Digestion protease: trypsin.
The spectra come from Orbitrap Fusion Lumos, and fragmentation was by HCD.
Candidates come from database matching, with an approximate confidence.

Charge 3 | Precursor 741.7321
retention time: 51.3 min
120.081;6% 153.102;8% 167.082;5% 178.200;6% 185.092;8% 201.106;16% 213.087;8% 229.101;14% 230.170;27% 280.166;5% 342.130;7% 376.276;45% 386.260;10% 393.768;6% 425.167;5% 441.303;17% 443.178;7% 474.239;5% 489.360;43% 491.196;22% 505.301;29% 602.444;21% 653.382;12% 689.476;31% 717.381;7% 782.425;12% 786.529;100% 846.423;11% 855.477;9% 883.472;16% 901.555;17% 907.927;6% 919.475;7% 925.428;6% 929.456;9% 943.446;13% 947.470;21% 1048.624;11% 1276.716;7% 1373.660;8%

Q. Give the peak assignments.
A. y1 +K(tmt) (376.276), y2 +L (489.360), y3 +L (602.444), y4 +S (689.476), y5 +P (786.529), y5++ (393.768), y6 +D (901.555), y7 +F (1048.624), y9 +PM (1276.716), b2 +M(ox)K(tmt) (505.301), b4 +PD (717.381), b5 +E (846.423), b6 +T (947.470), b6++ (474.239), b2-CH4SO (441.303), b4-CH4SO (653.382), b5-CH4SO (782.425), b6-CH4SO (883.472), b6-H2O (929.456), b10-CH4SO (1373.660), a6 (919.475), int. PS-H2O (167.082), int. PS (185.092), int. PM-CO (201.106), int. PD (213.087), int. PM (229.101), int. PDE (342.130), int. PDET (443.178), int. PMFD (491.196), F immonium (120.081), intact tag (230.170)

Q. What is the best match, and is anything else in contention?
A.
#1 M(ox)K(tmt)PDETPMFDPSLLK(tmt) (0.99)

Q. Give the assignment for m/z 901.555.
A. What appears at m/z 901.555 is y6, namely the last 6 residues (DPSLLK), charge 1+.